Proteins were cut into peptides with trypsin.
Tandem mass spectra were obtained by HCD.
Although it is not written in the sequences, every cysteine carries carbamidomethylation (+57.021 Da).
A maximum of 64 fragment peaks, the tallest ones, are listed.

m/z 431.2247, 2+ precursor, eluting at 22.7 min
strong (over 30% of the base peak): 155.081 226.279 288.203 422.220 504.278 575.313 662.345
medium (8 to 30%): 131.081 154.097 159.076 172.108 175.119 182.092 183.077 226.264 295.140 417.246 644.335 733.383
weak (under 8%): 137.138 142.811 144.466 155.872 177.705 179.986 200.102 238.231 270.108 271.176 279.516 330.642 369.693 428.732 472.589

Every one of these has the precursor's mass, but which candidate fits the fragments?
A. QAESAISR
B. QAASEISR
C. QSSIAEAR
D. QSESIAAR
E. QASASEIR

Answer E: QASASEIR. b and y ions matched: 4 for A, 5 for B, 2 for C, 2 for D and 8 for E.

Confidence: 0.99
What each peak is:
131.08  int AS-CO
159.08  int AS
172.11  a2
175.12  y1
182.09  b2-H2O
183.08  b2-NH3
200.10  b2
270.11  b3-NH3
271.18  y2-NH3
288.20  y2
417.25  y3
422.22  precursor-H2O++
504.28  y4
575.31  y5
644.34  y6-H2O
662.35  y6
733.38  y7